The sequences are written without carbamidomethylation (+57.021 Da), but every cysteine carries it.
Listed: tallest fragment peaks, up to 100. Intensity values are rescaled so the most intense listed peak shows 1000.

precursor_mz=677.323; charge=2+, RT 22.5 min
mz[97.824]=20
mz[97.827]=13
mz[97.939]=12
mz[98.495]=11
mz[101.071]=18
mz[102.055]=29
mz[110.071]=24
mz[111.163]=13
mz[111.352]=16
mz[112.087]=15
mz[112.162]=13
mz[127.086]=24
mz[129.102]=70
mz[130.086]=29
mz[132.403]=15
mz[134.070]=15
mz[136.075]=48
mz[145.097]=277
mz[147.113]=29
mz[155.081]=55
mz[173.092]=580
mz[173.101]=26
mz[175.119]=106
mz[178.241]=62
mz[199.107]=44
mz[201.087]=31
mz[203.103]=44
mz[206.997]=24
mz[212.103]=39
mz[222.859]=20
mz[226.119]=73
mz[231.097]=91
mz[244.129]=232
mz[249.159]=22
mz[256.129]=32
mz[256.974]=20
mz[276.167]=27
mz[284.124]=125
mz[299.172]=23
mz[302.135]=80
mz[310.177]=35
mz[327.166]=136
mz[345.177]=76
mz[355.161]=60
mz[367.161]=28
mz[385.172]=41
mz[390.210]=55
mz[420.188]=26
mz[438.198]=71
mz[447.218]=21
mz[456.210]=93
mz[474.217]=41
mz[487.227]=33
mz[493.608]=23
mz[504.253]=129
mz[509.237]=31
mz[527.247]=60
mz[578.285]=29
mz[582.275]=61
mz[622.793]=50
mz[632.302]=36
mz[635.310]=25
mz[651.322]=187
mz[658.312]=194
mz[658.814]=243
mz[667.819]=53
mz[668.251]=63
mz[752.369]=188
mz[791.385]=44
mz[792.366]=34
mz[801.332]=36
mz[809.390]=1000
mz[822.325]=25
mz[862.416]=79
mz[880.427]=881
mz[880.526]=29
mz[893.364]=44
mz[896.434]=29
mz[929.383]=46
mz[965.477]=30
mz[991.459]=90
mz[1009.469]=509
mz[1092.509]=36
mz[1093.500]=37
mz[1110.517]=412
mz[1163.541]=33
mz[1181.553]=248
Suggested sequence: TAATEAGTFNNTR [secure, 99%]
Chemical formula: C55H88N18O22
Theoretical neutral mass: 1352.6321 Da
Intensity explained: 76%
Source protein: 7-cyano-7-deazaguanine synthase (queC, A0A3R8HMV7)
Position in protein: 141-153
Measured neutral mass: 1352.631 Da
Termini: one end was not made by the enzyme
Residues whose order the peaks leave open: T1-A2
Identified fragments: 175.119: y1, 276.167: y2, 390.210: y3, 504.253: y4, 651.322: y5, 752.369: y6, 809.390: y7, 880.427: y8, 1009.469: y9, 1110.517: y10, 1181.553: y11, 173.092: b2, 244.129: b3, 345.177: b4, 474.217: b5, 487.227: y4-NH3, 791.385: y7-H2O, 792.366: y7-NH3, 862.416: y8-H2O, 991.459: y9-H2O, 1092.509: y10-H2O, 1093.500: y10-NH3, 1163.541: y11-H2O, 582.275: y11-H2O++, 155.081: b2-H2O, 226.119: b3-H2O, 327.166: b4-H2O, 456.210: b5-H2O, 527.247: b6-H2O, 145.097: a2, 201.087: int EA, 203.103: int TE-CO, 231.097: int TE, 284.124: int ATE-H2O, 302.135: int ATE, 420.188: int GTFN, 102.055: imm(E), 112.087: imm(R-NH3)

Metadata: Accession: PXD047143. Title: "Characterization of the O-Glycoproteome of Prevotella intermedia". organism=Prevotella intermedia ATCC 25611 = DSM 20706. Sample conditions: strain: ATCC 25611. Digestion of the proteins employed trypsin. Spectra were acquired by HCD fragmentation; the instrument was Orbitrap Fusion Lumos.